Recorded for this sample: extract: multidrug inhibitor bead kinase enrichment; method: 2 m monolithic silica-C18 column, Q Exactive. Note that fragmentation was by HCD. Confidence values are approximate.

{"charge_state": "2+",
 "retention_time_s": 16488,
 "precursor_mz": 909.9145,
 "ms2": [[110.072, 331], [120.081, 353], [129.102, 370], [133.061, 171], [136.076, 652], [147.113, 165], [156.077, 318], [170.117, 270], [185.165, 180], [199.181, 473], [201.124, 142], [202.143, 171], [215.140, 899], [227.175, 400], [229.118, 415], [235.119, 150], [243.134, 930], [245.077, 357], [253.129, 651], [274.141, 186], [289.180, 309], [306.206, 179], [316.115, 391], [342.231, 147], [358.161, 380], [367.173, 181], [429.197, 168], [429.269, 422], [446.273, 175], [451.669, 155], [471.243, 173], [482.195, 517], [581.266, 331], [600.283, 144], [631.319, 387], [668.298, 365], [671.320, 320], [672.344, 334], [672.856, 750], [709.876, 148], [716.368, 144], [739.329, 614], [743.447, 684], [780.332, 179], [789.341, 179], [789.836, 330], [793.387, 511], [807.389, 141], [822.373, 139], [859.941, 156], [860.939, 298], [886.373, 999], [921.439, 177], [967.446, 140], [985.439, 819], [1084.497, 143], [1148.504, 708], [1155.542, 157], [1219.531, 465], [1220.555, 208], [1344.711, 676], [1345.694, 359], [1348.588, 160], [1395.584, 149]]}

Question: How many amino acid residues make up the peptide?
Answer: A total of 16 residues.

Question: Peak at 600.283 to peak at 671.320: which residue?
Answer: The gap is 71.037, which matches alanine (A), residue mass 71.037.

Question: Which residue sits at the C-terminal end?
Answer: The residue is histidine (H).

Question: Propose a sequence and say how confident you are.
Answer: EILDEAYVM[Oxidation]ASVDNPH
Estimated probability: 98%

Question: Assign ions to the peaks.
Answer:
156.077 y1
253.129 y2
367.173 y3
482.195 y4
581.266 y5
668.298 y6
739.329 y7
886.373 y8
985.439 y9
1148.504 y10
1219.531 y11
1348.588 y12
243.134 b2
471.243 b4
600.283 b5
671.320 b6
235.119 y2-H2O
822.373 y8-CH4SO
921.439 y9-CH4SO
967.446 y9-H2O
1084.497 y10-CH4SO
1155.542 y11-CH4SO
780.332 y14-NH3^2
1220.555 b11-H2O
215.140 a2
199.181 int(IL-CO)
201.124 int(LD-CO)
227.175 int(IL)
229.118 int(LD)
245.077 int(DE)
316.115 int(DEA)
358.161 int(LDE)
429.197 int(LDEA)
110.072 immonium H
136.076 immonium Y

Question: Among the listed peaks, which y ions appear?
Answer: y1, y2, y3, y4, y5, y6, y7, y8, y9, y10, y11 and y12.

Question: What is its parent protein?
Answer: Epidermal growth factor receptor (EGFR, P00533), residues 758 to 773.

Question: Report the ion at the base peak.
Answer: What appears at m/z 886.373 is y8, namely the last 8 residues (MASVDNPH), charge 1+.

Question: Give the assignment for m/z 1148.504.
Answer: The ion y10 gives the peak at m/z 1148.504; it corresponds to the last 10 residues (YVMASVDNPH), charge 1+.